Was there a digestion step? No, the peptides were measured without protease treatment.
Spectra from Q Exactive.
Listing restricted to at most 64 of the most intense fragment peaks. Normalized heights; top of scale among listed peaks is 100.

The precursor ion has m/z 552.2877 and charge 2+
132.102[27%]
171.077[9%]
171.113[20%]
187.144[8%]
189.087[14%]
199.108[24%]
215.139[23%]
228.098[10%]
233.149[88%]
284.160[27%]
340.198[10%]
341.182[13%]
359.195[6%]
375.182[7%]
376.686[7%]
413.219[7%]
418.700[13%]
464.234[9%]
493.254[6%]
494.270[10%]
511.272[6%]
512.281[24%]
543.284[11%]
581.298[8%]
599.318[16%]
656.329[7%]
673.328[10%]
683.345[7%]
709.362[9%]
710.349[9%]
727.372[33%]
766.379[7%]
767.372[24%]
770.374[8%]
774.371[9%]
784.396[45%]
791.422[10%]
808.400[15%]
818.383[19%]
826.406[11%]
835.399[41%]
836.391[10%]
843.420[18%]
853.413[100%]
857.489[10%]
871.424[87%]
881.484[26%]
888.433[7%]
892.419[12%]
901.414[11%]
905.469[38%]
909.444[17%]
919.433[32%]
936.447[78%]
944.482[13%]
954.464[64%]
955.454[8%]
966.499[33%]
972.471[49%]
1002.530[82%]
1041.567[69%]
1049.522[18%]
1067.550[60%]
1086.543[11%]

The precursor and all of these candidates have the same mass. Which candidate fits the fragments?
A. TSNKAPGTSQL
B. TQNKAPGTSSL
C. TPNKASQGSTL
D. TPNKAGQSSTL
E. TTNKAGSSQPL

Pick C, TPNKASQGSTL. The counts of b and y ions that match are 6 for A, 5 for B, 12 for C, 10 for D and 3 for E.

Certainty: almost certain
What each peak is: {"853.413": "b9-H2O", "233.149": "y2", "871.424": "b9", "1002.530": "y10", "954.464": "b10-H2O", "972.471": "b10", "784.396": "b8", "905.469": "y9", "727.372": "b7", "132.102": "y1", "199.108": "b2", "512.281": "b5", "767.372": "b8-NH3", "215.139": "y2-H2O", "171.113": "a2", "599.318": "b6", "189.087": "internal-ST", "944.482": "a10", "543.284": "p-H2O++", "340.198": "internal-PNK", "494.270": "b5-H2O", "791.422": "y8", "171.077": "internal-ST-H2O", "709.362": "b7-H2O", "710.349": "b7-NH3", "581.298": "b6-H2O", "955.454": "b10-NH3", "888.433": "y9-NH3", "766.379": "b8-H2O", "359.195": "y4-H2O", "493.254": "y10-NH3++"}